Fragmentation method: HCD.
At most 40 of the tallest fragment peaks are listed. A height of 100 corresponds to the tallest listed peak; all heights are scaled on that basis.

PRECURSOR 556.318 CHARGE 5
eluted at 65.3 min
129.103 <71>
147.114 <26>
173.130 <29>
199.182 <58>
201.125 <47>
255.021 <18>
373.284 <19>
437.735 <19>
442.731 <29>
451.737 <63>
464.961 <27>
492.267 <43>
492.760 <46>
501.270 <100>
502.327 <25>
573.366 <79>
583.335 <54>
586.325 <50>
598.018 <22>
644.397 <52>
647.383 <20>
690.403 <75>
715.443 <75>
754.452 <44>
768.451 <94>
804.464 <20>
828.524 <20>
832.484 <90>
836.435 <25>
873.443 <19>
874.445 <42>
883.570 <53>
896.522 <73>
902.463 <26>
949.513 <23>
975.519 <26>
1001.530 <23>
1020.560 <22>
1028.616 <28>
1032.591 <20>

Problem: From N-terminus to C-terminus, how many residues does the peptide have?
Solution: A total of 27 residues.

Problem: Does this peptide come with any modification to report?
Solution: No, none.

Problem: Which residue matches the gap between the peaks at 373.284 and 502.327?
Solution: gap=129.043; residue=glutamate (E); residue mass=129.043

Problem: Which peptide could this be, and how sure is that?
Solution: KSKDDQVTVIGAGVTLHEALAAAELLK
ID confidence: 99%

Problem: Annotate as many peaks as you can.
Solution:
mz,ion
129.10,y1-H2O
147.11,y1
173.13,internal VT-CO
201.13,internal VT
373.28,y3
442.73,b8-H2O²⁺
451.74,b8²⁺
492.27,b9-H2O²⁺
492.76,b9-NH3²⁺
501.27,b9²⁺
502.33,y4
573.37,y5
583.34,y11²⁺
586.33,b11²⁺
644.40,y6
690.40,y13²⁺
715.44,y7
768.45,y15²⁺
828.52,y8
832.48,y17²⁺
902.46,b8
975.52,b19²⁺
1001.53,b9
1028.62,y10

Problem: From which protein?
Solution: Transketolase (TKT, P29401), residues 497 to 523.